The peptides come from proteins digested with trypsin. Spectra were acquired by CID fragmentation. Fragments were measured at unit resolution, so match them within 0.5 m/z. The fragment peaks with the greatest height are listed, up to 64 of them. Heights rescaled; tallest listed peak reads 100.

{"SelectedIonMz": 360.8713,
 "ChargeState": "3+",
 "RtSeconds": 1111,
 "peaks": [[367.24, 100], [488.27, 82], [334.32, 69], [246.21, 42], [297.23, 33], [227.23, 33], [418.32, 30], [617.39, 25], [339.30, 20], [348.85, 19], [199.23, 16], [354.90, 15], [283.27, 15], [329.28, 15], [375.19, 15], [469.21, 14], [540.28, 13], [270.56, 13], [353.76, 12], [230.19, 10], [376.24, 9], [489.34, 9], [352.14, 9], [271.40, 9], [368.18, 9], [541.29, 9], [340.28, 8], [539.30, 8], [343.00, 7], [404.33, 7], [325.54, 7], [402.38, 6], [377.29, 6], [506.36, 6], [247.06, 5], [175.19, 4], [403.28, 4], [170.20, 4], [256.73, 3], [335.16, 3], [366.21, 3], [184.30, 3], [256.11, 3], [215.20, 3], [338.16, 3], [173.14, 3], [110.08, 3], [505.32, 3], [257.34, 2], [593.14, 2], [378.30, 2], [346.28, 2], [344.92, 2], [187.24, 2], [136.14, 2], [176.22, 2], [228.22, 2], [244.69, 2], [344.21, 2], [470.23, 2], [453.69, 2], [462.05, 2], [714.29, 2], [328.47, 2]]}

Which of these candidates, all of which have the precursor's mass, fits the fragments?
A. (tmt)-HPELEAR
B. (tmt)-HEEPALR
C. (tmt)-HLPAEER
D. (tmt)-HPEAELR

It's A: (tmt)-HPELEAR. Matching b and y ions: 14 for A, 6 for B, 5 for C and 10 for D.

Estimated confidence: almost certain, 99%
Explained peaks: imm(H) = 110.08 | y1 = 175.19 | y2 = 246.21 | b3^2 = 297.23 | a1 = 339.30 | y6-H2O^2 = 348.85 | b4^2 = 353.76 | precursor-H2O^3 = 354.90 | b1 = 367.24 | b1+i = 368.18 | y3 = 375.19 | b5^2 = 418.32 | y4 = 488.27 | y4+i = 489.34 | y5 = 617.39